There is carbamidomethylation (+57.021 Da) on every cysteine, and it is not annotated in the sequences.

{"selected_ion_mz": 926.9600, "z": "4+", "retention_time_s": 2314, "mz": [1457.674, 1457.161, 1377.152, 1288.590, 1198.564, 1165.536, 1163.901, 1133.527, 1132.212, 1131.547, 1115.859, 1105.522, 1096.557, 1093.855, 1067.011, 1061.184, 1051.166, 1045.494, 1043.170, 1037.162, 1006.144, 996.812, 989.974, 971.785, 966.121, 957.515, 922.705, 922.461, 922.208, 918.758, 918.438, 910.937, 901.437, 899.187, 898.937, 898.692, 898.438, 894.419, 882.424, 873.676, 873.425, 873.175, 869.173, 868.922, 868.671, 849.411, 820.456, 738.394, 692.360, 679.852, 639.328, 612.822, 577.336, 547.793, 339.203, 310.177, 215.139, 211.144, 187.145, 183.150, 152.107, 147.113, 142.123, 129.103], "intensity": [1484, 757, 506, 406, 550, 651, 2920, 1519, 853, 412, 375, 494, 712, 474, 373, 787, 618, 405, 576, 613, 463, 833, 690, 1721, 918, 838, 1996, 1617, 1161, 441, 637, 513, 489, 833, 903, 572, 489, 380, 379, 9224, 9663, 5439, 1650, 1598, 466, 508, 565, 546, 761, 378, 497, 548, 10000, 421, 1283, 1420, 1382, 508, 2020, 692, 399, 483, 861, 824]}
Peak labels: 147.113 -> y1+ +K, 310.177 -> y2+ +Y, 577.336 -> y5+ +PGI, 692.360 -> y6+ +D, 820.456 -> y7+ +K, 957.515 -> y8+ +H, 547.793 -> y9++ +H, 679.852 -> y11++ +YT, 910.937 -> y15++, 989.974 -> y17++ +SA, 1133.527 -> y20++ +GTE, 996.812 -> y26+++, 1051.166 -> y27+++ +Y, 1093.855 -> y28+++ +Q, 1131.547 -> y29+++ +L, 1163.901 -> y30+++ +P, 873.175 -> y30++++, 215.139 -> b2+ +LT, 1043.170 -> b27+++, 1132.212 -> b30+++ +PGI, 129.103 -> y1-H2O+, 1045.494 -> y18-H2O++, 898.438 -> b16-NH3++, 187.145 -> a2+, 922.208 -> precursor-H2O++++, 922.461 -> precursor-NH3++++, 339.203 -> int PLQ, 639.328 -> int PLQYH, 738.394 -> int PLQYHV, 873.425 -> y30++++ M+1, 873.676 -> y30++++ M+2, 898.937 -> b16-NH3++ M+1, 922.705 -> precursor-NH3++++ M+1
Leading candidate: LTPLQYHVTQEKGTESAFEGEYTHHKDPGIYK with an M+1 precursor 90%
Backbone bonds with an ion: 16 of 31 | Protein match: Methionine-R-sulfoxide reductase B3 (MSRB3, Q8IXL7) | Location: 54-85 | Neutral mass: 3703.811 Da (M+1 peak) | Residues the ladder does not order: L1-T2, H7-K12, G13-E15, S16-A17, F18-E21, Y22-T23, P28-I30

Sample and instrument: Species of origin: Homo sapiens. Digestion enzyme: trypsin. MS/MS fragmentation: HCD.